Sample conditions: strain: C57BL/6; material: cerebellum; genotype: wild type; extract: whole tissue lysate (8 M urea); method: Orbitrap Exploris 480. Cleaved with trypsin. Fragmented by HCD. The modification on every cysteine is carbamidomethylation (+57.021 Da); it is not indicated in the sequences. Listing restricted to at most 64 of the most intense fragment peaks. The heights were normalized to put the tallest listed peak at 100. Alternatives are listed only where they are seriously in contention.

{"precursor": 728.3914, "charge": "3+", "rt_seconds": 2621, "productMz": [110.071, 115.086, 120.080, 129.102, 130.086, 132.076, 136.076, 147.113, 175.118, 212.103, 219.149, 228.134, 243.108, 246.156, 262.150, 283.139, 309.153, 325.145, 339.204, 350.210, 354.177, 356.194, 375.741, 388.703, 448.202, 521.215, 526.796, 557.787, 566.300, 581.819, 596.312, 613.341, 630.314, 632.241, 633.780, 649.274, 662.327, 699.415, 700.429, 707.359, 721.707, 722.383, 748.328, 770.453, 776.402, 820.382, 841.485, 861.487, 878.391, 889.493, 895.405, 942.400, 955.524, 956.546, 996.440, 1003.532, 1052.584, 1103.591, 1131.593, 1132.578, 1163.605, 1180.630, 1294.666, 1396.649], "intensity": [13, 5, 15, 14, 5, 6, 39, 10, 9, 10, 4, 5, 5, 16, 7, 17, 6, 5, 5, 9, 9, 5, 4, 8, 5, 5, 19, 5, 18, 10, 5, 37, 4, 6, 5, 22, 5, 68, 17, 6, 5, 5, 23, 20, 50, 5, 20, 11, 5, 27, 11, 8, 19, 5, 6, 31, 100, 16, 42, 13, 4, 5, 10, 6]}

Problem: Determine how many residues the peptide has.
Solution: It has 20 residues.

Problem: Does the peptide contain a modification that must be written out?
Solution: No, nothing to report.

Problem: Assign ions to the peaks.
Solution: 136.076 imm Y, 175.118 y1, 212.103 internal PN, 228.134 internal LN, 243.108 internal NQ, 262.150 y2, 339.204 internal PLQ, 350.210 y6^2+, 354.177 internal PNAA, 356.194 internal LNQ, 388.703 b7^2+, 526.796 y10^2+, 557.787 b10-17^2+, 566.300 b10^2+, 581.819 y11-18^2+, 596.312 b6-17, 613.341 b6, 699.415 y6, 707.359 b13^2+, 722.383 prec-18^3+, 770.453 y7, 776.402 b7, 841.485 y8, 861.487 a8, 889.493 b8, 955.524 y9, 1003.532 b9, 1052.584 y10, 1103.591 a10, 1131.593 b10, 1163.605 y11-17, 1180.630 y11, 1294.666 y12

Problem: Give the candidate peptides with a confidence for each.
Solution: RAASLNYLNQPNAAPLQVSR
Estimated confidence: secure
Runners-up: none found
Probably mixed in: GPQLFHM(ox)DPSGTFVQCDAR, 3+, precursor 726.99. Ions: 246.156 y2, 283.139 b3, 521.215 y4, 649.274 y5, 895.405 y7